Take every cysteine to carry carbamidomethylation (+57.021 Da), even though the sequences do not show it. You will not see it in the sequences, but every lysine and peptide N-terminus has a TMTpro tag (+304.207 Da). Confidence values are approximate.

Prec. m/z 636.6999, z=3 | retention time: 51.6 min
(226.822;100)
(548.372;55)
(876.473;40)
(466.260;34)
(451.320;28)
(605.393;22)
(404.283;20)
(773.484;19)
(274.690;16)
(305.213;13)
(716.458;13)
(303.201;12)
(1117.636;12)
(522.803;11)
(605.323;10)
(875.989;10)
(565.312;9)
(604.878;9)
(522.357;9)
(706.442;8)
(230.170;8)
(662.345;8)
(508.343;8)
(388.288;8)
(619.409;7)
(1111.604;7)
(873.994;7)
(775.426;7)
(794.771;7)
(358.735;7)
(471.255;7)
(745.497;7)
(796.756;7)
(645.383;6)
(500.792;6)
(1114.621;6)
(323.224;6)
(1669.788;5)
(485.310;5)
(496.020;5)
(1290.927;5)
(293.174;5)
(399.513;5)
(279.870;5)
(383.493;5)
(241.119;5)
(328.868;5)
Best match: ANNGLM(+15.99)TLGPAPK
Assignment confidence: 90%
Theoretical neutral mass: 1907.0796 Da | Explained intensity: 26% | Protein's organism: Bdellovibrio bacteriovorus | Observed mass: 1907.078 Da | Order not shown by the fragments: A1-L8
Fragment matches: 274.690: y2(2+); 305.213: tag ion; 358.735: y4(2+); 451.320: y1; 485.310: y7-H2O(2+); 548.372: y2; 619.409: y3; 716.458: y4; 773.484: y5

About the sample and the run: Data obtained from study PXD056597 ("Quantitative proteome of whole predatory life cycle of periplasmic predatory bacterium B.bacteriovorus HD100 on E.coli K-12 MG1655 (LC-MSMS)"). The sample was prepared from Bdellovibrio bacteriovorus HD100. Experimental condition: strain: HD100 and K-12 MG1655; material: cell pellet; genotype: wild type; medium: Ca/HEPES buffer. Peptides were produced with trypsin as the protease. Spectrometer: Orbitrap Fusion Lumos.